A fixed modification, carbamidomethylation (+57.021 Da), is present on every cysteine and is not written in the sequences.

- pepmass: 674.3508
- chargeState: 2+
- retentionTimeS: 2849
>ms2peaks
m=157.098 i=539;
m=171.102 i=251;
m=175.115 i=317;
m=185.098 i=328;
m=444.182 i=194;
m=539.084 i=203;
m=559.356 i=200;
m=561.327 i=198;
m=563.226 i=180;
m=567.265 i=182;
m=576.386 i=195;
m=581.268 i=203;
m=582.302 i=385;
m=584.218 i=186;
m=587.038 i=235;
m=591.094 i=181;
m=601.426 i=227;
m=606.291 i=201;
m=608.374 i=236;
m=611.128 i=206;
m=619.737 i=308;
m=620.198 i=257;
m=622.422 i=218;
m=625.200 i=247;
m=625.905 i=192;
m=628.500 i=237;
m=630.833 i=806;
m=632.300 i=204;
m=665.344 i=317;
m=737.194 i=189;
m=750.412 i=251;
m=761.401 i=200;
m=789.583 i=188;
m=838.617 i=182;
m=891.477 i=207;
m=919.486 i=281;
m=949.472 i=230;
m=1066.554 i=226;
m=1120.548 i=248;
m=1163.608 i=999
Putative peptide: SPPFASLSSVEAR
Confidence: highly likely, 90%
Other candidates: none found
Modified residues: none
Matched intensity: 33%
Backbone bonds with an ion: 4 of 12
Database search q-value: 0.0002
Protein match: RNA recognition motif protein (TGME49_239410, A0A125YSV4)
Location: 2148-2160
Taxon: Toxoplasma gondii
Measured neutral mass: 1346.687 Da
Order not shown by the fragments: A5-R13
Peak identities: {"a2": 157.098, "y11^2": 582.302, "y12^2": 630.833, "parent-H2O^2": 665.344, "y9": 919.486, "y10": 1066.554, "y11": 1163.608}

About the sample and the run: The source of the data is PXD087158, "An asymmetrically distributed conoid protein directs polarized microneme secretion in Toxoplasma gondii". Sample: Toxoplasma gondii ME49. Recorded for this sample: extract: streptavidin enrichment of biotinylated proteins, in-gel tryptic digest. For digestion, trypsin was used.